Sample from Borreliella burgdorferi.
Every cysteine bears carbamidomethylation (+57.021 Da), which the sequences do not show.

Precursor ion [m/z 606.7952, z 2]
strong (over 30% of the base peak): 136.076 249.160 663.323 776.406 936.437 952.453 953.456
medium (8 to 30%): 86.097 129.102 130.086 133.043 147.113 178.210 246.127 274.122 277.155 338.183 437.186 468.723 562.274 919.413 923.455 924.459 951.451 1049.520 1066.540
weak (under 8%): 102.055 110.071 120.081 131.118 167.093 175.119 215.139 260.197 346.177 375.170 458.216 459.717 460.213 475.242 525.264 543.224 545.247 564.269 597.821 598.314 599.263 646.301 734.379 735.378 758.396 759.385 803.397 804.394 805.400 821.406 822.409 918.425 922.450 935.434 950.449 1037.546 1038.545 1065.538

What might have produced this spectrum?
#1 YLCLTSHYR [99%]

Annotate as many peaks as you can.
| m/z | ion |
|---|---|
| 86.097 | immonium L/I |
| 110.071 | immonium H |
| 133.043 | immonium C(cam) |
| 136.076 | immonium Y |
| 175.119 | y1 |
| 215.139 | int(LT) |
| 246.127 | int(LC-CO) |
| 249.160 | a2 |
| 274.122 | int(LC) |
| 277.155 | b2 |
| 338.183 | y2 |
| 375.170 | int(CLT) |
| 437.186 | b3 |
| 458.216 | y3-NH3 |
| 459.717 | y7-H2O²⁺ |
| 460.213 | y7-NH3²⁺ |
| 468.723 | y7²⁺ |
| 475.242 | y3 |
| 525.264 | y8²⁺ |
| 545.247 | y4-NH3 |
| 562.274 | y4 |
| 646.301 | y5-NH3 |
| 663.323 | y5 |
| 758.396 | y6-H2O |
| 759.385 | y6-NH3 |
| 776.406 | y6 |
| 918.425 | y7-H2O |
| 919.413 | y7-NH3 |
| 936.437 | y7 |
| 1049.520 | y8 |

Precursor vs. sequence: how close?
The calculated m/z is 606.7951, so the error is +0.1 ppm.